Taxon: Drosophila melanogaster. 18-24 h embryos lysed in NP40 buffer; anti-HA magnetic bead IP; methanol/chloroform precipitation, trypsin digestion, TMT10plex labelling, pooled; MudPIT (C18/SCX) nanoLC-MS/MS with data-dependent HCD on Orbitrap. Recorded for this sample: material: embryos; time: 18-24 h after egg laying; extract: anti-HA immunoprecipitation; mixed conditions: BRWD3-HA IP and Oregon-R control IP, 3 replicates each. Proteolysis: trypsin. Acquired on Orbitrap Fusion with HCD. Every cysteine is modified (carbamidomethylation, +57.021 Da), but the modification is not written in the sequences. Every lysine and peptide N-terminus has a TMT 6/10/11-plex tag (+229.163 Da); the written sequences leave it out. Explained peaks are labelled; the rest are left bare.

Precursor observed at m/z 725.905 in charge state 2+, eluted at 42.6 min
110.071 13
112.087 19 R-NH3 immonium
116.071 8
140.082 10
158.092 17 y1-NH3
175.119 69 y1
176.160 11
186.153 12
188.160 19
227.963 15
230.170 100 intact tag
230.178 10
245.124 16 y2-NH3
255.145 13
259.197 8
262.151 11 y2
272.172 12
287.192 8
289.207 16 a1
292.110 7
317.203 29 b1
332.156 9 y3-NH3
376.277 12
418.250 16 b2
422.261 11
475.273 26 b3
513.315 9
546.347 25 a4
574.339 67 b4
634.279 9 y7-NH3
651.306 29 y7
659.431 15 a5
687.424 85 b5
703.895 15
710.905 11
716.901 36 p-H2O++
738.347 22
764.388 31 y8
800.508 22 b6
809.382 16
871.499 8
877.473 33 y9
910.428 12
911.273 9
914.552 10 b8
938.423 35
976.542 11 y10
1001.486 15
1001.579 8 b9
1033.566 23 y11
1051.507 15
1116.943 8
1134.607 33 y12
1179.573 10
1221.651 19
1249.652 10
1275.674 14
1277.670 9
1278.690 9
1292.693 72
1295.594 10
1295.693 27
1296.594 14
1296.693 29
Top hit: STGVIIGGSTSSR (very strong)
Explained intensity: 57% | Bonds covered: 10 of 12 | Precursor neutral mass: 1449.795 Da | Residues the ladder does not order: T10-S11